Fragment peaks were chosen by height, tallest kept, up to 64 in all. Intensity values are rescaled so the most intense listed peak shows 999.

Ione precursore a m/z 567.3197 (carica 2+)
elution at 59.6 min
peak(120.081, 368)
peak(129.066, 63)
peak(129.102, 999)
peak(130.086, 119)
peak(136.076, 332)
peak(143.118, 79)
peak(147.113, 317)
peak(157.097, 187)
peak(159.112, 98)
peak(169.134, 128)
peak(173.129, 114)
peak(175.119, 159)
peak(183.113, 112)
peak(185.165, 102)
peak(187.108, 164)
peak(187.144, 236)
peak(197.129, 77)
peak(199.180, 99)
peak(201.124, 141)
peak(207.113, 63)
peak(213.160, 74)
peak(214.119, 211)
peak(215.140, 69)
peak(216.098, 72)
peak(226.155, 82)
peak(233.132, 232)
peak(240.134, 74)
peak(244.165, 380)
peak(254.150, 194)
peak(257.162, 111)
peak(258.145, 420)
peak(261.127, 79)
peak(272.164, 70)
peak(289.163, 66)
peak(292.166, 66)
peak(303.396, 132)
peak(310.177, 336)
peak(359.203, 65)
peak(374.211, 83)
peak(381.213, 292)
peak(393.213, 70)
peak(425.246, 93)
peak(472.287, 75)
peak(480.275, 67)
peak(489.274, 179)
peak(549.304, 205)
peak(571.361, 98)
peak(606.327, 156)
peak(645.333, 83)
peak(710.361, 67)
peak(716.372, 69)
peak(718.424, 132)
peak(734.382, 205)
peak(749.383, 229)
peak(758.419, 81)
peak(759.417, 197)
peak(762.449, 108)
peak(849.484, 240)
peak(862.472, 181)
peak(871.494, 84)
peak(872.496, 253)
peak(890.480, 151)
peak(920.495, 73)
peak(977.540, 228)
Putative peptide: GVGASGSFKVPK
Confidence in the match: 99%
Modified residues: none; Chemical formula: C51H84N14O15; Theoretical neutral mass: 1132.6241 Da; Intensity explained: 36%; Cleavages seen: 6 of 11; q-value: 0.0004; Species: Stylophora pistillata; Observed mass: 1132.625 Da
Matched peaks: 129.102 a2; 244.165 y2; 120.081 immonium F; 147.113 y1; 849.484 y8; 977.540 y10; 214.119 b3; 157.097 b2; 489.274 y10++; 890.480 b10; 130.086 y1-NH3; 762.449 y7; 425.246 y8++; 226.155 y2-H2O; 216.098 internal-GAS

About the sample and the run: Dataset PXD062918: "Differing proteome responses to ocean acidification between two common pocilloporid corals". Sample organism: Stylophora pistillata. Sample details: material: whole body tissue; treatment: seawater pCO2 ~480 ppm (control); time: 62 days; medium: seawater at 28 C; method: Q Exactive HF, label-free. The peptides come from proteins digested with trypsin. MS/MS fragmentation: HCD.